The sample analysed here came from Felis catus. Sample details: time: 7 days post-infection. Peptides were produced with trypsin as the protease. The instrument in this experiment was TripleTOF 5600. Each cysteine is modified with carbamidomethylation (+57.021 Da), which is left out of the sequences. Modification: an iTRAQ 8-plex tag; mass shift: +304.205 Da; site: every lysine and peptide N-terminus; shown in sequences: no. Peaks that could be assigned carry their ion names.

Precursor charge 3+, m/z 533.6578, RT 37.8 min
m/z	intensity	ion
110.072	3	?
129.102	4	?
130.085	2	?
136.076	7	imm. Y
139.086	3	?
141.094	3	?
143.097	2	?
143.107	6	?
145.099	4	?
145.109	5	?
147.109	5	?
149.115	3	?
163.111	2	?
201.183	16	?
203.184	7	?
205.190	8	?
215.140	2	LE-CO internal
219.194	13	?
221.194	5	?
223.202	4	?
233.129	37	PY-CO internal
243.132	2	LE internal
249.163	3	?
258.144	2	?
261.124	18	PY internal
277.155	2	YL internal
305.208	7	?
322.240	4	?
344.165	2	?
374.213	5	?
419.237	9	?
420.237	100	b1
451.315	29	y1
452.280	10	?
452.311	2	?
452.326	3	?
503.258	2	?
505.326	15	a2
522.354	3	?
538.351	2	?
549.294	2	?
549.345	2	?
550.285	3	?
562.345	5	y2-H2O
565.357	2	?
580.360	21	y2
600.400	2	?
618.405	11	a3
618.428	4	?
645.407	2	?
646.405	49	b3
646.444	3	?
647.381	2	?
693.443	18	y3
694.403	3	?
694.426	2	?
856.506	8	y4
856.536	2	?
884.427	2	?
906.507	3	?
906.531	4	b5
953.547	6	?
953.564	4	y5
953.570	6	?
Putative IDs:
#1 DLIPYLEK | very high, 99%
PTMs: only the fixed ones | Molecular formula: C61[13C]14H123N15[15N]2O20 | Theoretical neutral mass: 1597.9541 Da | Precursor mass error: -1.6 ppm | Share of listed intensity explained: 63% | Bonds covered: 6 of 7 | Protein match: U5 small nuclear ribonucleoprotein 200 kDa helicase (SNRNP200, A0ABI7YFE0) | Order not fixed by the main ion series: none